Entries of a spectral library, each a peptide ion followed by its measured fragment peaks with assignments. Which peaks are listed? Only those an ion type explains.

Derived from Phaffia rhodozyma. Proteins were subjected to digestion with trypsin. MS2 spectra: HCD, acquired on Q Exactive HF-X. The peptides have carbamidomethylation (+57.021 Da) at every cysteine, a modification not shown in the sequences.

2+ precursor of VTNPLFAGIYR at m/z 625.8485
120.081: 21 "F immonium"; 136.076: 31 "Y immonium"; 173.128: 46 "a2+"; 175.119: 27 "y1+"; 183.113: 20 "b2-H2O+"; 183.149: 20 "internal PL-CO"; 201.123: 22 "b2+"; 211.144: 17 "internal PL"
297.155: 15 "b3-H2O+"; 325.187: 8 "internal NPL"; 338.181: 7 "y2+"; 468.769: 24 "y8++"; 508.288: 25 "y4+"; 579.324: 38 "y5+"; 726.393: 67 "y6+"; 839.477: 19 "y7+"
936.530: 100 "y8+"; 1050.573: 26 "y9+"
Assignment confidence: secure, 99%

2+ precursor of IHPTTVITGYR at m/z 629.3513
110.072: 11 "H immonium"; 136.076: 2 "Y immonium"; 175.119: 4 "y1+"; 223.155: 14 "a2+"; 235.117: 3 "internal HP"; 251.150: 55 "b2+"; 496.251: 2 "y4+"; 504.280: 4 "y9++"
563.804: 5 "y10-H2O++"; 572.809: 4 "y10++"; 609.338: 3 "y5+"; 809.452: 5 "y7+"; 910.500: 5 "y8+"; 989.541: 4 "y9-H2O+"; 990.531: 2 "y9-NH3+"; 1007.552: 100 "y9+"
Assignment confidence: secure, 99%

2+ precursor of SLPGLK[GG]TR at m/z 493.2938
158.092: 5 "y1-NH3+"; 173.128: 42 "a2+"; 175.119: 29 "y1+"; 201.123: 8 "b2+"; 276.169: 5 "y2+"; 393.234: 100 "y6++"; 518.305: 5 "y3+"; 631.386: 6 "y4+"
688.410: 17 "y5+"; 785.463: 30 "y6+"
Assignment confidence: secure, 99%

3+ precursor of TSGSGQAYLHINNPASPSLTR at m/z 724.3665
110.072: 26 "H immonium"; 136.076: 15 "Y immonium"; 145.061: 21 "internal SG"; 161.092: 70 "a2+"; 171.077: 23 "b2-H2O+"; 175.119: 25 "y1+"; 186.087: 14 "internal GQ"; 189.087: 68 "b2+"
223.155: 11 "internal LH-CO"; 228.098: 34 "b3-H2O+"; 251.150: 13 "internal LH"; 287.171: 13 "y5++"; 315.129: 14 "b4-H2O+"; 333.140: 11 "b4+"; 372.151: 11 "b5-H2O+"; 414.731: 22 "y8++"
573.335: 84 "y5+"; 653.848: 36 "y12++"; 660.367: 68 "y6+"; 731.403: 21 "y7+"; 783.408: 15 "y14-NH3++"; 791.920: 15 "y14++"; 818.922: 11 "y15-NH3++"; 827.439: 40 "y15++"
828.455: 100 "y8+"; 882.959: 12 "y16-NH3++"; 919.973: 37 "y17++"; 942.498: 23 "y9+"; 963.499: 30 "y18++"; 983.494: 19 "y19-NH3++"; 992.002: 48 "y19++"; 992.507: 76 "y19++ iso1"
1056.543: 52 "y10+"; 1169.625: 29 "y11+"; 1306.677: 21 "y12+"
Assignment confidence: secure, 99%

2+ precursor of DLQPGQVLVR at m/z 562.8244
175.119: 11 "y1+"; 185.164: 3 "internal VL-CO"; 201.123: 48 "a2+"; 213.160: 3 "internal VL"; 229.118: 19 "b2+"; 242.150: 5 "internal LQ"; 257.162: 3 "y2-NH3+"; 274.187: 3 "y2+"
283.140: 4 "internal QPG"; 357.176: 4 "b3+"; 382.207: 2 "internal PGQV"; 384.740: 7 "y7++"; 387.271: 5 "y3+"; 486.340: 6 "y4+"; 671.419: 6 "y6+"; 751.446: 2 "y7-NH3+"
768.473: 100 "y7+"; 879.506: 5 "y8-NH3+"; 896.533: 4 "y8+"
Assignment confidence: secure, 99%